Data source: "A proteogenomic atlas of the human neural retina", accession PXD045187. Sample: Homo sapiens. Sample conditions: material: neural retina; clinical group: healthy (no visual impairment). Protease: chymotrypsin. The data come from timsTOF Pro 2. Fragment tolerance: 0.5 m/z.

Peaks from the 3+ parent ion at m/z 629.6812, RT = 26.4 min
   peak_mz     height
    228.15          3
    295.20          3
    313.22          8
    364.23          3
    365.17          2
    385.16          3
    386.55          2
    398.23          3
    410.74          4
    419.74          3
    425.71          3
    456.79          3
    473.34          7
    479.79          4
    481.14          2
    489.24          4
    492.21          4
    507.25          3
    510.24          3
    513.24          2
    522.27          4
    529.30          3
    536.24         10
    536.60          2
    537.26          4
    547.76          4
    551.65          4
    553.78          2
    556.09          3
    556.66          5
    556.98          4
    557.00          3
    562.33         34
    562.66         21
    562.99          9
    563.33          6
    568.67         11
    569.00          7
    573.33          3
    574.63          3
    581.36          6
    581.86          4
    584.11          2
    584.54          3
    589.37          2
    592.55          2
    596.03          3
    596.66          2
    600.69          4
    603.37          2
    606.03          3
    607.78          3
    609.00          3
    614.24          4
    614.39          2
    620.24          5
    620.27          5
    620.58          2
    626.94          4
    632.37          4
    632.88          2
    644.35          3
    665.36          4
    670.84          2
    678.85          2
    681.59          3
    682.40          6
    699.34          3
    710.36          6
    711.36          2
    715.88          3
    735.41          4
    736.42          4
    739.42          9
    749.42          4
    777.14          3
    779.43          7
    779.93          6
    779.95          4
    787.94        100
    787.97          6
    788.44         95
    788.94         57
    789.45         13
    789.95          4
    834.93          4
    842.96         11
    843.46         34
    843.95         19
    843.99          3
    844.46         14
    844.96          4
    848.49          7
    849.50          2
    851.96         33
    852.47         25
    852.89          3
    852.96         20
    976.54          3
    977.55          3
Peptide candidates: {"AIQPNTTGKQLFDQVVK": "98%"}
Modified residues: none; Matched intensity: 27%; Bond coverage: 7 of 16; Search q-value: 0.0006; Specificity: one end was not made by the enzyme; Order taken from the database: A1-I2, N5-K9, F12-D13, Q14-K17
Fragment annotation:
* 473.34 = y4+
* 735.41 = y6+
* 848.49 = y7+
* 976.54 = y8+
* 739.42 = y13++
* 787.94 = y14++
* 851.96 = y15++
* 313.22 = b3+
* 842.96 = y15-H2O++
* 562.66 = y15-H2O+++ or y15-NH3+++
* 568.67 = y15+++ or b11-NH3++
* 849.50 = y7+ isotope